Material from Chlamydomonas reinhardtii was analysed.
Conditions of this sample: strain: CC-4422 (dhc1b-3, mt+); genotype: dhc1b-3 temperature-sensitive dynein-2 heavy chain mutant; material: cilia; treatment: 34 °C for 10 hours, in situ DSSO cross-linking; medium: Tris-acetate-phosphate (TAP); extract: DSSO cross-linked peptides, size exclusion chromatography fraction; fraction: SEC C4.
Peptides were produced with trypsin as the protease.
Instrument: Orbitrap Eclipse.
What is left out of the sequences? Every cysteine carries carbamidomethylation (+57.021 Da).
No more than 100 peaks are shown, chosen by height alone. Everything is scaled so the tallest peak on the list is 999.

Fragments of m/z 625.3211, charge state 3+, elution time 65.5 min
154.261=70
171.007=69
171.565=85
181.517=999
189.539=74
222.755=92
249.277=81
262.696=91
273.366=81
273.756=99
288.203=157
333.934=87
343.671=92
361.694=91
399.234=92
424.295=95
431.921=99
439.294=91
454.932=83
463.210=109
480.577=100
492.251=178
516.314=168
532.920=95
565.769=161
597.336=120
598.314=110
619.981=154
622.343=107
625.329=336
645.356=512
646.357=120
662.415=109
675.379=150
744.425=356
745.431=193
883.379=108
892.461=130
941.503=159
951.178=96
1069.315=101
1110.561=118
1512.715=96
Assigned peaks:
288.20 → y2
516.31 → y4
645.36 → y5
744.43 → y6
399.23 → b3
361.69 → b6++
492.25 → b8++
565.77 → b9++
941.50 → y8-CH4SO
646.36 → y5 iso1
745.43 → y6 iso1
ID: ERLPEPFNM[+15.9949]VEVELR
Confidence in the match: 99%
Theoretical neutral mass: 1872.9404 Da | Error: +0.6 ppm | Bonds covered: 7 of 14 | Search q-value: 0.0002 | Neutral mass: 1872.941 Da | Order not shown by the fragments: E1-L3, P4-P6, F7-N8, V12-E13, L14-R15